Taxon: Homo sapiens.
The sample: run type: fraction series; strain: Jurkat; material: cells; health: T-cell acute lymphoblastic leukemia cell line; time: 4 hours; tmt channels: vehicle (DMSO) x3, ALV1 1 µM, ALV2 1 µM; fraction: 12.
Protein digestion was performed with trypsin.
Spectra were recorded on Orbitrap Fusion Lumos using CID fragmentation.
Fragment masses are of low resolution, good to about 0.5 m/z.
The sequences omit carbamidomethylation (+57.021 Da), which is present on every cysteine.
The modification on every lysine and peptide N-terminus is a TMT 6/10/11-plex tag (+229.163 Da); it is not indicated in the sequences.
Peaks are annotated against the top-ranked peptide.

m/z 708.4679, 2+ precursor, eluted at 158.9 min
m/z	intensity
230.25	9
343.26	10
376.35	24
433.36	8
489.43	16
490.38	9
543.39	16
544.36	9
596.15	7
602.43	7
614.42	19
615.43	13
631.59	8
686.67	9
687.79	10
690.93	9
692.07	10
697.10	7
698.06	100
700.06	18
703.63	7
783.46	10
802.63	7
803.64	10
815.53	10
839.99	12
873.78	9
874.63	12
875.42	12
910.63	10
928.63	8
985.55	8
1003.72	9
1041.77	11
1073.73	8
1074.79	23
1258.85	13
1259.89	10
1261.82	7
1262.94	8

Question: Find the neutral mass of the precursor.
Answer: 1414.921 Da, obtained as 2 × (m/z − 1.00728).

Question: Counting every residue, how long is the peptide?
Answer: Residue count: 9.

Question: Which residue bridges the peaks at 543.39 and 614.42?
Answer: The gap comes to 71.03. The residue that fits is alanine (A), residue mass 71.04.

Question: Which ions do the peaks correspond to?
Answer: 343.26: b1, 376.35: y1, 489.43: y2, 543.39: b3, 602.43: y3, 614.42: b4, 703.63: y4, 802.63: y5, 873.78: y6, 985.55: y7-NH3, 1073.73: y8

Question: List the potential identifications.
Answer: IAEAVTLIK (firm, 99%)

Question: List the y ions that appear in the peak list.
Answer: y1, y2, y3, y4, y5, y6 and y8.

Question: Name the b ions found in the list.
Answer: b1, b3 and b4.

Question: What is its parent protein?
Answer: Zinc finger BED domain-containing protein 5 (ZBED5, Q49AG3), residues 353 to 361.